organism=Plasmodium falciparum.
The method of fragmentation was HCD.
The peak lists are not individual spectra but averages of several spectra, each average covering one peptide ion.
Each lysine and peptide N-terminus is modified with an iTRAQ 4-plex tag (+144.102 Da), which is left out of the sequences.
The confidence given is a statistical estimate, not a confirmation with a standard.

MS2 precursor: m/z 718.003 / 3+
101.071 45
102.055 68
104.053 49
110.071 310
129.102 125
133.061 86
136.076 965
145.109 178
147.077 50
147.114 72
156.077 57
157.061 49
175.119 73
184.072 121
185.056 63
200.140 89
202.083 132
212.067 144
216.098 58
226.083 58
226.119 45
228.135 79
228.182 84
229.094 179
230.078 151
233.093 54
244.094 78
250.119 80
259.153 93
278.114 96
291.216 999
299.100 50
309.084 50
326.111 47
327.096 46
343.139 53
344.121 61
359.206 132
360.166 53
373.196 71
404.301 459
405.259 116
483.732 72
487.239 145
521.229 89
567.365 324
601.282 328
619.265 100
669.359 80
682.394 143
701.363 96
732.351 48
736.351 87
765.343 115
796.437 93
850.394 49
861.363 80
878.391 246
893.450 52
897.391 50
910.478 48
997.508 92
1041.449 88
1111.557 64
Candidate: NNNNYNYNSNNDYIK [near certain, 99%]
Explained intensity: 64% | Stretches of unproven order: Y5-N6
Assignments: 136.076 imm Y, 145.109 tag ion, 184.072 internal-NS-H2O, 202.083 internal-NS, 229.094 internal-NN, 230.078 internal-ND, 250.119 internal-NY-CO, 259.153 b1, 278.114 internal-NY, 291.216 y1, 343.139 internal-NNN, 344.121 internal-NND, 373.196 b2, 404.301 y2, 487.239 b3, 567.365 y3, 601.282 b4, 682.394 y4, 796.437 y5, 850.394 a6, 861.363 b6-NH3, 878.391 b6, 893.450 y6-NH3, 910.478 y6, 997.508 y7, 1041.449 b7, 1111.557 y8